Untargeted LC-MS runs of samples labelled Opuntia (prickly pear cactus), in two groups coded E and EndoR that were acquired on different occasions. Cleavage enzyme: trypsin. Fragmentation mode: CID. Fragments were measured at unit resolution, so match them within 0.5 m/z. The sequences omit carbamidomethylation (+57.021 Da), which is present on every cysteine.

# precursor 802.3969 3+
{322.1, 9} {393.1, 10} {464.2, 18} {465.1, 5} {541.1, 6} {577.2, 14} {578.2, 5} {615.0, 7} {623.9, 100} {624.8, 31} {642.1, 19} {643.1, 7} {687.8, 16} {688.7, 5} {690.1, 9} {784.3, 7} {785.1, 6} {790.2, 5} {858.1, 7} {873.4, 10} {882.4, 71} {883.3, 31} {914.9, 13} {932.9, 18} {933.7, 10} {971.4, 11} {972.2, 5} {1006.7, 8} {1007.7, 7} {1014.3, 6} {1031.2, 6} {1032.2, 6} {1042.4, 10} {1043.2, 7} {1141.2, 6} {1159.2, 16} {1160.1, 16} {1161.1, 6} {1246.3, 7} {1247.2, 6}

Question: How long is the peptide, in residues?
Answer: 20 residues in total.

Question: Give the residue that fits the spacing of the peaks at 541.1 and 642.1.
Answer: The spacing of 101.0 matches threonine (T), whose residue mass is 101.0.

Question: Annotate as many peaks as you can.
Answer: 322.1 = y2; 393.1 = y3; 464.2 = y4; 577.2 = y5; 690.1 = y6; 1246.3 = y11; 623.9 = y11^2; 687.8 = y12^2; 882.4 = y15^2; 932.9 = y16^2; 541.1 = b4; 642.1 = b5; 1031.2 = b8; 1159.2 = b9; 858.1 = b14^2; 914.9 = b15^2; 971.4 = b16^2; 1006.7 = b17^2; 1042.4 = b18^2; 873.4 = y15-18^2; 465.1 = y4 M+1; 578.2 = y5 M+1; 643.1 = b5 M+1; 1247.2 = y11 M+1

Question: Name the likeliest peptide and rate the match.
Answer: LTYYTPEYQPQDTDILAAFR (high, 99%)

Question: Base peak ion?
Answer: mz=623.9; ion=y11^2; description=the last 11 residues (PQDTDILAAFR), charge 2+

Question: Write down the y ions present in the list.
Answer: y2, y3, y4, y5, y6, y11, y12, y15 and y16.